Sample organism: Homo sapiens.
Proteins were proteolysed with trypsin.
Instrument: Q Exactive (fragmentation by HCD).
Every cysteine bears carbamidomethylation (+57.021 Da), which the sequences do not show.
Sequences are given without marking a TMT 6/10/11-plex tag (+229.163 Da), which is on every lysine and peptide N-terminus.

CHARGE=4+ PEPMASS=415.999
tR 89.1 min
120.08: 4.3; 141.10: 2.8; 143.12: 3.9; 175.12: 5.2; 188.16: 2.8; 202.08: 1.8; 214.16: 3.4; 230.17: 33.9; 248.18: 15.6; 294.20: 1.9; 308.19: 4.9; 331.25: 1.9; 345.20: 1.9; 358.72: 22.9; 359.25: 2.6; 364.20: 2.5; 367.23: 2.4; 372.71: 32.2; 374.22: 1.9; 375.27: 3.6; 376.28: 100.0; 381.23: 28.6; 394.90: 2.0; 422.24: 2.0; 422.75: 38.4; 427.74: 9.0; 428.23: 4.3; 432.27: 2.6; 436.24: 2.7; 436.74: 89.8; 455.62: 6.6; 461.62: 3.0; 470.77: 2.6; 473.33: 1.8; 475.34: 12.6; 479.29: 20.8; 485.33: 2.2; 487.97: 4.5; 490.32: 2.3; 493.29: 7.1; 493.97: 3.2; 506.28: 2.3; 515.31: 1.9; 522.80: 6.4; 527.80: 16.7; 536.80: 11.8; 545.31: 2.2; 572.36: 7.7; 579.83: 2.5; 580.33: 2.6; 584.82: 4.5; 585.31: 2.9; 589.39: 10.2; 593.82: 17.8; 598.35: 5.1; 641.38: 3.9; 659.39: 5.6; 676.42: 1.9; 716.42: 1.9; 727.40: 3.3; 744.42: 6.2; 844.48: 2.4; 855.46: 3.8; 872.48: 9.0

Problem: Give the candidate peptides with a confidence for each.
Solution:
1) RTQEQISNVK 99%

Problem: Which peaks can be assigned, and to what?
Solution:
int(SN): 202.08
cleaved tag: 230.17
b3^2+: 308.19
y1-NH3: 359.25
b4-NH3^2+: 364.20
b4^2+: 372.71
y1: 376.28
b5-H2O^2+: 427.74
b5-NH3^2+: 428.23
b5^2+: 436.74
y2: 475.34
b6^2+: 493.29
b7-H2O^2+: 527.80
b7^2+: 536.80
y3-NH3: 572.36
b8-H2O^2+: 584.82
b8-NH3^2+: 585.31
y3: 589.39
b8^2+: 593.82
b3-NH3: 598.35
y4-NH3: 659.39
y4: 676.42
a4: 716.42
b4-NH3: 727.40
b4: 744.42
a5: 844.48
b5-NH3: 855.46
b5: 872.48

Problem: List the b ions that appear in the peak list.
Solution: b3, b4, b5, b6, b7 and b8.

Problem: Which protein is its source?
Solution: Isoform 2 of Nebulette (NEBL, O76041-2), residues 112 to 121.

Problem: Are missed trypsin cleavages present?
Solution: No cut occurred after R1, so the count is 1.